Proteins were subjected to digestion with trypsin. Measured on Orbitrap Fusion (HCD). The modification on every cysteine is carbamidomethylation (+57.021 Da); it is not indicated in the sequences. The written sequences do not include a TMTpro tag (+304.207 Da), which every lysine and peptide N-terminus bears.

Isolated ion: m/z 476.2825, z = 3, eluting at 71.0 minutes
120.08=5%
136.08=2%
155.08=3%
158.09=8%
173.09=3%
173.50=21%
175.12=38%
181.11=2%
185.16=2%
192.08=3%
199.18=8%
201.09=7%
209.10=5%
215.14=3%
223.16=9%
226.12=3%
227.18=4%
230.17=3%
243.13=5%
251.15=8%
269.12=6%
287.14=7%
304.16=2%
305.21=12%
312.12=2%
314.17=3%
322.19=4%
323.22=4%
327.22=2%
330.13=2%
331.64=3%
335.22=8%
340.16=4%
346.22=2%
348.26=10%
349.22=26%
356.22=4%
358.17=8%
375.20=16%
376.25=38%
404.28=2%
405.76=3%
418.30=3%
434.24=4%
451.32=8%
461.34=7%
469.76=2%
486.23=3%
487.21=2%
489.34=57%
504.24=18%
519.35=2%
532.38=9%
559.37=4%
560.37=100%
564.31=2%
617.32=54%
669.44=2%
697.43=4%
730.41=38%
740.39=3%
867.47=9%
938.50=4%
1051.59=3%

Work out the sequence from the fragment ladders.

Charge 3+ and m/z 476.2825 put the neutral mass of the precursor at 1425.826 Da.

y ladder, read from the C-terminal end, beginning with water plus a proton (19.018):
y1 175.12: +156.10 = R
y2 304.16: +129.04 = E
y3 375.20: +71.04 = A
y4 504.24: +129.04 = E
y5 617.32: +113.08 = L/I
y6 730.41: +113.09 = L/I
y7 867.47: +137.06 = H
y8 938.50: +71.03 = A
y9 1051.59: +113.09 = L/I
MH+ exceeds the last y ion by 375.24, corresponding to A with the terminal +304.21

Series: b; read from: N-terminus; start: a proton (1.007):
b1 376.25: +375.24 = A with the terminal +304.21
b2 489.34: +113.09 = L/I
b3 560.37: +71.03 = A
b4 697.43: +137.06 = H

The matched peptide is ALAHLLEAER, calculated mass 1425.826 Da. The masses do not tell L from I, so that choice is not read from the ladders.

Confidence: 0.99
Peaks accounted for: 158.09 = y1-NH3; 173.09 = internal EA-CO; 175.12 = y1; 181.11 = internal AH-CO; 199.18 = internal LL-CO; 201.09 = internal EA; 209.10 = internal AH; 215.14 = internal LE-CO; 223.16 = internal HL-CO; 227.18 = internal LL; 243.13 = internal LE; 251.15 = internal HL; 287.14 = y2-NH3; 304.16 = y2; 305.21 = cleaved tag; 312.12 = internal EAE-H2O; 314.17 = internal LEA; 322.19 = internal LAH; 330.13 = internal EAE; 348.26 = a1; 349.22 = b4^2+; 356.22 = internal LLE; 358.17 = y3-NH3; 375.20 = y3; 376.25 = b1; 405.76 = b5^2+; 434.24 = y7^2+; 461.34 = a2; 469.76 = y8^2+; 486.23 = y4-H2O; 487.21 = y4-NH3; 489.34 = b2; 504.24 = y4; 532.38 = a3; 560.37 = b3; 617.32 = y5; 669.44 = a4; 697.43 = b4; 730.41 = y6; 867.47 = y7; 938.50 = y8; 1051.59 = y9